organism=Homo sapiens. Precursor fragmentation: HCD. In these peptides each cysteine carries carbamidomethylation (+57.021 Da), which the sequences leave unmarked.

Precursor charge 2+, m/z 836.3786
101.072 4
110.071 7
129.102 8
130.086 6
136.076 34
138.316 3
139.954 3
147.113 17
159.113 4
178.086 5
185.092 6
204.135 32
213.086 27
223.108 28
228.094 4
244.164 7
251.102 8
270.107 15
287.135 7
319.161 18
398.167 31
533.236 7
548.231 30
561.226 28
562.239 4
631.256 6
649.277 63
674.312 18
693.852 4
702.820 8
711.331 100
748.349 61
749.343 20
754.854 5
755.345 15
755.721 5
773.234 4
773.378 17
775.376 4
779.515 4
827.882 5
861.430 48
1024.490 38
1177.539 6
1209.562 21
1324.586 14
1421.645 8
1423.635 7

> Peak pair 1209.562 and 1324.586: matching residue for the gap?
The match is aspartate (D): gap 115.024, residue mass 115.027.

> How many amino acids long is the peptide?
It has 16 residues.

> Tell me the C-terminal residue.
Lysine, symbol K.

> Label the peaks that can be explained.
y(1) 147.113 | y(2) 204.135 | y(3) 319.161 | y(6) 548.231 | y(7) 649.277 | y(8) 748.349 | y(9) 861.430 | y(10) 1024.490 | y(12) 1209.562 | y(13) 1324.586 | y(14) 1421.645 | y(14)^2 711.331 | y(15)^2 754.854 | b(2) 251.102 | y(1)-H2O 129.102 | y(1)-NH3 130.086 | y(14)-NH3^2 702.820 | a(2) 223.108 | internal SP 185.092 | internal PD 213.086 | internal PDG 270.107 | internal PDGQ 398.167 | internal PDGQY 561.226 | internal PDGQYI 674.312 | Q immonium 101.072 | Y immonium 136.076

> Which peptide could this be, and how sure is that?
YSPDGQYIVTGGDDGK (0.99)

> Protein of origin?
Periodic tryptophan protein 2 homolog (PWP2, Q15269), residues 381 to 396.

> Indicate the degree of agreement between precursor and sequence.
The calculated m/z equals 836.3785; accordingly, the error equals +0.2 ppm.

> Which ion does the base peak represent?
At m/z 711.331 the ion is y(14)^2, which denotes the last 14 residues (PDGQYIVTGGDDGK), charge 2+.

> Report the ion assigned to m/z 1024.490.
Ion: y(10). m/z: 1024.490. Corresponds to the last 10 residues (YIVTGGDDGK), charge 1+.